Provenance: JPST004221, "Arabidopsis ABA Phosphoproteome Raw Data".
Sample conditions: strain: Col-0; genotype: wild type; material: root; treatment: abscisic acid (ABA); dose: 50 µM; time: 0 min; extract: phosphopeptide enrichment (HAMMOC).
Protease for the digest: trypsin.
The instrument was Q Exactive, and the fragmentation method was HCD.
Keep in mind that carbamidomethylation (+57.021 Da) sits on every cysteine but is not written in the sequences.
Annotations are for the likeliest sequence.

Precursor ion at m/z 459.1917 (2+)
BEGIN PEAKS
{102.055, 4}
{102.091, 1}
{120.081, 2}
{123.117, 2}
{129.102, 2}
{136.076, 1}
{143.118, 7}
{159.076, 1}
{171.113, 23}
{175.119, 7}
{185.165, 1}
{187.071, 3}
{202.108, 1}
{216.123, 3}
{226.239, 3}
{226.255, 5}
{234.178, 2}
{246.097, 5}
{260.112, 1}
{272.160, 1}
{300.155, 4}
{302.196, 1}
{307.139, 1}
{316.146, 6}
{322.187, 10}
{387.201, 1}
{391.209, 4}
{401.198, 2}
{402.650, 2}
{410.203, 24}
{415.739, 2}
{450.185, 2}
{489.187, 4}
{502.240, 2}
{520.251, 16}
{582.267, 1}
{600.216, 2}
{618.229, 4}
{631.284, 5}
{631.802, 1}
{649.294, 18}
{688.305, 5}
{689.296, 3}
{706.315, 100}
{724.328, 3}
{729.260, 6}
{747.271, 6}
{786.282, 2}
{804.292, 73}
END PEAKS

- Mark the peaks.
  175.119 (y1 +R); 322.187 (y2 +F); 489.187 (y3 +S(+79.97)); 618.229 (y4 +E); 747.271 (y5 +E); 804.292 (y6 +G); 402.650 (y6++); 171.113 (b2 +IG); 300.155 (b3 +E); 391.209 (y3-H3PO4); 520.251 (y4-H3PO4); 600.216 (y4-H2O); 649.294 (y5-H3PO4); 729.260 (y5-H2O); 706.315 (y6-H3PO4); 786.282 (y6-H2O); 143.118 (a2); 272.160 (a3); 410.203 (parent-H3PO4++); 450.185 (parent-H2O++); 159.076 (int(GE-CO)); 187.071 (int(GE)); 102.055 (imm(E)); 120.081 (imm(F))

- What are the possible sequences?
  {"IGEES(+79.97)FR": "99%"}

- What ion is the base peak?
  The peak at m/z 706.315 is assigned to y6-H3PO4, which represents the last 6 residues (GEESFR), charge 1+ after loss of phosphoric acid.

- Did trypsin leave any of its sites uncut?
  Missed cleavages: none.

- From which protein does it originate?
  (thale cress) hypothetical protein (AT9943_LOCUS22757, A0A7G2FHX9), residues 118 to 124; number of other genes with the same peptide: 3.